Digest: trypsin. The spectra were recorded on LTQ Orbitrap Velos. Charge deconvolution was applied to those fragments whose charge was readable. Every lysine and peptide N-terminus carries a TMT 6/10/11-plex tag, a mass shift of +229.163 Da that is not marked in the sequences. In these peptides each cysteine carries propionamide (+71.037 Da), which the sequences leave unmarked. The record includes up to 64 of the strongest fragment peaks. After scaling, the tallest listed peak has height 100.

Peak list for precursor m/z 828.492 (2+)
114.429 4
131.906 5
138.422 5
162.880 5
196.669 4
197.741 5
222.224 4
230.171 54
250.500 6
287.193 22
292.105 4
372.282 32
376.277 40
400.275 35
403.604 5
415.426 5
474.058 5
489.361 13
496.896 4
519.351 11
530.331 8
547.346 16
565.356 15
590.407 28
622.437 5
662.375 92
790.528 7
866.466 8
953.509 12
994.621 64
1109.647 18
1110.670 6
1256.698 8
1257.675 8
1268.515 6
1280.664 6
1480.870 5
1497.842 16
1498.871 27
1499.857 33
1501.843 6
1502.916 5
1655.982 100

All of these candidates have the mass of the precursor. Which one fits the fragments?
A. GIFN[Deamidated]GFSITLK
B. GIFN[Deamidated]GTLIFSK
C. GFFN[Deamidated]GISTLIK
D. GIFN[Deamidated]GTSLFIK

Best fit: A

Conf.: 99%
Ions assigned: 230.17 cleaved tag | 287.19 b1 | 372.28 a2 | 376.28 y1 | 400.28 b2 | 489.36 y2 | 519.35 a3 | 547.35 b3 | 590.41 y3 | 662.38 b4 | 790.53 y5 | 866.47 b6 | 953.51 b7 | 994.62 y7 | 1109.65 y8 | 1655.98 precursor